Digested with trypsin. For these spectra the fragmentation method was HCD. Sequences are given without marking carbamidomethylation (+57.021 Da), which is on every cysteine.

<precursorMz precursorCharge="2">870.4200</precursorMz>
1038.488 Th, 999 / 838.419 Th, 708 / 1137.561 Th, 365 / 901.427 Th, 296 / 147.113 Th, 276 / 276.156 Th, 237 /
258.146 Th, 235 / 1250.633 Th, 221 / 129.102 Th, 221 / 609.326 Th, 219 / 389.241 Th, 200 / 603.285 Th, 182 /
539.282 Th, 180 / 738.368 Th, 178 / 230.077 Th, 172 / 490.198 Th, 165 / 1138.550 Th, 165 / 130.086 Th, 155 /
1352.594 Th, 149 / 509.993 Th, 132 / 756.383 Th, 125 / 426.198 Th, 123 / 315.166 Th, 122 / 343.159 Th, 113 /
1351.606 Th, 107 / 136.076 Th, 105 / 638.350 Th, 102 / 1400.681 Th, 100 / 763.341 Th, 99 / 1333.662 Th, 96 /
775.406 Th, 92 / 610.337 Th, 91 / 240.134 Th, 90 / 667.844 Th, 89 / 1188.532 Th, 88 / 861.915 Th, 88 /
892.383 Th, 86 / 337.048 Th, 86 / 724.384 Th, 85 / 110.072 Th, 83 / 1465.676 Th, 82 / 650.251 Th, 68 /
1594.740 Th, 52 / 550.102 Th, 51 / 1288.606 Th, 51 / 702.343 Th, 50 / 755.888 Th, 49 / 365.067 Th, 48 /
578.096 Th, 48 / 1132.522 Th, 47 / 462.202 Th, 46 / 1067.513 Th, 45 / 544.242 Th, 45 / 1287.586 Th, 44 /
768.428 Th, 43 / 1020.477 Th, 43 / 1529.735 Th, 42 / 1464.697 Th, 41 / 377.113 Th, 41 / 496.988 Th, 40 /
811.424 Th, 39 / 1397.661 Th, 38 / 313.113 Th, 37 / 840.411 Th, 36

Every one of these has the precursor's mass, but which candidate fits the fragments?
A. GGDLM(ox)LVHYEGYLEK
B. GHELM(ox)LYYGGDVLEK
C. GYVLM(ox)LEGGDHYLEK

The answer is A. Matched b and y ion counts: 19 for A, 5 for B and 6 for C.

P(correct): 99%
Assigned peaks: 147.113 (y1), 276.156 (y2), 389.241 (y3), 609.326 (y5), 738.368 (y6), 901.427 (y7), 1038.488 (y8), 1137.561 (y9), 1250.633 (y10), 1397.661 (y11), 755.888 (y12²⁺), 230.077 (b3), 343.159 (b4), 490.198 (b5), 603.285 (b6), 702.343 (b7), 1188.532 (b11), 1351.606 (b12), 1464.697 (b13), 129.102 (y1-H2O), 130.086 (y1-NH3), 258.146 (y2-H2O), 1020.477 (y8-H2O), 426.198 (b5-CH4SO), 539.282 (b6-CH4SO), 638.350 (b7-CH4SO), 775.406 (b8-CH4SO), 1067.513 (b10-CH4SO), 1400.681 (b13-CH4SO), 1529.735 (b14-CH4SO), 315.166 (a4), 462.202 (a5), 838.419 (parent-CH4SO²⁺), 861.915 (parent-NH3²⁺), 110.072 (H immonium), 136.076 (Y immonium)